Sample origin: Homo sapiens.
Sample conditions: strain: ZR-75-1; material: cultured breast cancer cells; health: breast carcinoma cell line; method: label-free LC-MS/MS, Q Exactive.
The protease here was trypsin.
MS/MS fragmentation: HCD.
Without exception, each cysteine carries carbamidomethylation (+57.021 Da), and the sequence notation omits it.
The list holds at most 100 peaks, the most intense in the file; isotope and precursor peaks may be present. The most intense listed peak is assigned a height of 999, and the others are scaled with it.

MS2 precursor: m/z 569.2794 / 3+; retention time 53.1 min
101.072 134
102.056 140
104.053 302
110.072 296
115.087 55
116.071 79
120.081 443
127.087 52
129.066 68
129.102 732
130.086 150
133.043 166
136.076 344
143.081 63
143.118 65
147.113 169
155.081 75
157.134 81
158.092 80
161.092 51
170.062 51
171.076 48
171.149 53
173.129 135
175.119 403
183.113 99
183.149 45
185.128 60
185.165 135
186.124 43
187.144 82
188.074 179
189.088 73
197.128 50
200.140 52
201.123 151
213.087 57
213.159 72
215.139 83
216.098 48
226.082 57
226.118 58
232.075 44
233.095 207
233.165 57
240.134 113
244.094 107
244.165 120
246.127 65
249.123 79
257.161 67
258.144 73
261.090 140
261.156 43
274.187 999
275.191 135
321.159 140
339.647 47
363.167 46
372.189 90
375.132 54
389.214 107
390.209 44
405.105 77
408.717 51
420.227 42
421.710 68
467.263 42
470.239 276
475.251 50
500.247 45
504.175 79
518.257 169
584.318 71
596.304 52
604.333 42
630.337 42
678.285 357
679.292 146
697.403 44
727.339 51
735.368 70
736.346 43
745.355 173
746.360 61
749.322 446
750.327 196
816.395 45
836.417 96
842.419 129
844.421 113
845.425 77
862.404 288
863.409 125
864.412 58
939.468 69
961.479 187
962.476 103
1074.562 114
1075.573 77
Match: MENEKLVLACEDVR (99%)
Formula: C70H120N20O25S2
Calculated monoisotopic mass: 1704.8175 Da
Error: -0.7 ppm
Bond coverage: 12 of 13
Source protein: Thyroid receptor-interacting protein 11 (TRIP11, Q15643)
Protein positions: 677-690
Organism: Homo sapiens
Observed mass: 1704.816 Da
Assigned peaks: 102.056: imm. E, 104.053: imm. M, 133.043: imm. C(cam), 158.092: y1-17, 175.119: y1, 233.095: a2, 257.161: y2-17, 261.090: b2, 274.187: y2, 275.191: y2+i, 339.647: y5(2+), 372.189: y3-17, 375.132: b3, 389.214: y3, 405.105: int CED, 500.247: y4-18, 504.175: b4, 518.257: y4, 678.285: y5, 679.292: y5+i, 727.339: b6-18, 745.355: b6, 746.360: b6+i, 749.322: y6, 750.327: y6+i, 844.421: b7, 845.425: b7+i, 862.404: y7, 863.409: y7+i, 864.412: y7+2i, 961.479: y8, 962.476: y8+i, 1074.562: y9, 1075.573: y9+i